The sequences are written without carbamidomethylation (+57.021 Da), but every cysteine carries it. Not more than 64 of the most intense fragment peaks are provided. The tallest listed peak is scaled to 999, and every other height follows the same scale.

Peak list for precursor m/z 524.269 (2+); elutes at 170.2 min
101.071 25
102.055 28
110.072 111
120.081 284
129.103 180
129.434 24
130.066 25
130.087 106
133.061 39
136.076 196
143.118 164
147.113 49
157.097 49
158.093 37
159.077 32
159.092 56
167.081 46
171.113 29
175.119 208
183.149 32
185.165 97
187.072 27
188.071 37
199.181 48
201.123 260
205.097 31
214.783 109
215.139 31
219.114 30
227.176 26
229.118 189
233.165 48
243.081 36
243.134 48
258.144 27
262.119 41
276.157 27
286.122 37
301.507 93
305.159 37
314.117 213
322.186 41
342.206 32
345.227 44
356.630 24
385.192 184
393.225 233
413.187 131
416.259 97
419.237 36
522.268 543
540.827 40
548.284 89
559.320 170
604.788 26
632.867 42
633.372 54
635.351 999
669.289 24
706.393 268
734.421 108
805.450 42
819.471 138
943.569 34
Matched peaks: y1 +R at 175.119 | y2 +F at 322.186 | y3 +A at 393.225 | y4 +E at 522.268 | y5 +I at 635.351 | y6 +V at 734.421 | y7 +A at 805.450 | b2 +(-17.03)-QM at 243.081 | b3 +A at 314.117 | b4 +V at 413.187 | y1-NH3 at 158.093 | y2-NH3 at 305.159 | a3 at 286.122 | a4 at 385.192 | int AV-CO at 143.118 | int AV at 171.113 | int IE-CO at 215.139 | int AF at 219.114 | int IE at 243.134 | int VIE at 342.206 | imm(Q) at 101.071 | imm(E) at 102.055 | imm(F) at 120.081
Peptide candidates:
1) (-17.03)-QMAVIEAFR	99%
Modifications: cyclisation to pyroglutamate on the N-terminus
Molecular formula: C47H74N12O13S
Matched intensity: 53%
Neutral mass: 1046.523 Da

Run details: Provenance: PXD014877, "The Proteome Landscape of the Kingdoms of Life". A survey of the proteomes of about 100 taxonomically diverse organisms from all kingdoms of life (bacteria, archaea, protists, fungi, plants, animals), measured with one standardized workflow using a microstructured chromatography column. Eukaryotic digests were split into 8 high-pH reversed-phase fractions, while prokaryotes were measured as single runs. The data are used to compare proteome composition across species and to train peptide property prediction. The sample: organism: Gallus gallus; fraction: high-pH fraction 7. The protein sample was treated with trypsin for digestion. Peptides were fragmented with HCD and the spectra were recorded on Q Exactive.